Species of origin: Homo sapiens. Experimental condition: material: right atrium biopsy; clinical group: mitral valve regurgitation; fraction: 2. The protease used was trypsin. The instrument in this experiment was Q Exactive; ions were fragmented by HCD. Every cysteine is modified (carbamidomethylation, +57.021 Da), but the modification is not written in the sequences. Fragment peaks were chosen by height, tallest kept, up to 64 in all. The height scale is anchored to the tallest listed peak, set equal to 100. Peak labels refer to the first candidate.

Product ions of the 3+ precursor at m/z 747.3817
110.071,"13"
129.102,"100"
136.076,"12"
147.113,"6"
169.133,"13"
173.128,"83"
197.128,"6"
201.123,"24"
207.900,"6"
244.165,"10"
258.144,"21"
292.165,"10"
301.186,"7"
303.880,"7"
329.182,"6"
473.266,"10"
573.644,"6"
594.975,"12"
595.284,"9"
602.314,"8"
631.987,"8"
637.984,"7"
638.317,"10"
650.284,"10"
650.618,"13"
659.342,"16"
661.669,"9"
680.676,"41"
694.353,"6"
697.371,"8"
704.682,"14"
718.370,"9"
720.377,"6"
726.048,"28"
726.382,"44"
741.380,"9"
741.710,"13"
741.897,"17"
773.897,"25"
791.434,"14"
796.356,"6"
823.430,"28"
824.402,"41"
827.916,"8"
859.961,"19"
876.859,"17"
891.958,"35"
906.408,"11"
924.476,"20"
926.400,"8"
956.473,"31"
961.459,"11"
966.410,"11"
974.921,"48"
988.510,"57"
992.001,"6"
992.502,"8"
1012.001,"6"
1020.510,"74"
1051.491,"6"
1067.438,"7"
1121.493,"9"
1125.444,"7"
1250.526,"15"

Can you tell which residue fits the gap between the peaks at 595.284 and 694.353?
The difference is 99.069, which corresponds to valine (V), residue mass 99.068.

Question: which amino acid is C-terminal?
Residue: lysine (K).

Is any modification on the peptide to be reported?
Yes, namely oxidation on M18.

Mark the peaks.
{"immonium H": 110.071, "y1-H2O": 129.102, "y1": 147.113, "a2": 173.128, "b2": 201.123, "b3": 258.144, "a4": 301.186, "b4": 329.182, "y7(2+)": 473.266, "b6": 595.284, "y9(2+)": 602.314, "y16(3+)": 661.669, "y17(3+)": 680.676, "b7": 694.353, "y18(3+)": 718.370, "precursor-CH4SO(3+)": 726.048, "precursor-CH4SO(3+) M+1": 726.382, "precursor-H2O(3+)": 741.380, "precursor-NH3(3+)": 741.710, "y12-CH4SO(2+)": 741.897, "y12(2+)": 773.897, "y13-CH4SO(2+)": 791.434, "y13(2+)": 823.430, "y14-CH4SO(2+)": 859.961, "y14(2+)": 891.958, "y17-CH4SO(2+)": 988.510, "y16(2+)": 992.001, "y16(2+) M+1": 992.502, "y17-NH3(2+)": 1012.001, "y17(2+)": 1020.510}

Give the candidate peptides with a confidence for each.
SLGAEHVITEEELRRPEM[Oxidation]K
Posterior probability: 99%
Lower-ranked matches: none found